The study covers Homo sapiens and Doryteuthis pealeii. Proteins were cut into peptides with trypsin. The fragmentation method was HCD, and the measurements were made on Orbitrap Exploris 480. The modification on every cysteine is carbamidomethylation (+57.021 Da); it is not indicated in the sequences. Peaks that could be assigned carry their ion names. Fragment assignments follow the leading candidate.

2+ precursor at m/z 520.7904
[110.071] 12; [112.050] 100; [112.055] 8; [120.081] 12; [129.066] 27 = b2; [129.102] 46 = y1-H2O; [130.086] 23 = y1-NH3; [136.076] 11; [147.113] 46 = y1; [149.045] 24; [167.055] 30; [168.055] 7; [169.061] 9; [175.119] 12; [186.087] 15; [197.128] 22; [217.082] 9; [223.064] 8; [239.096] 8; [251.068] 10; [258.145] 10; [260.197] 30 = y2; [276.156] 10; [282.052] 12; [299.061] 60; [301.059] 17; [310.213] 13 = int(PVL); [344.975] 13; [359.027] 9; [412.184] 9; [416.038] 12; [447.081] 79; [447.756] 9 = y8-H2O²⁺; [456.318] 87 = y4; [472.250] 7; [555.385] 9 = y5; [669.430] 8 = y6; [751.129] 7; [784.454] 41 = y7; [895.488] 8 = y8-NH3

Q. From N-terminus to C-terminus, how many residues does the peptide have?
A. A total of 10 residues.

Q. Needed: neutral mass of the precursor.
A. Using (m/z − 1.00728) × 2, the mass is 1039.566 Da.

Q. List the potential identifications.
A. AGQDNVPVLK - near certain, 99%

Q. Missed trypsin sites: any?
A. Missed sites: 0.

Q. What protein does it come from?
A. Sodium/potassium-transporting ATPase subunit alpha (A4LAB2, Doryteuthis pealeii), residues 440 to 449.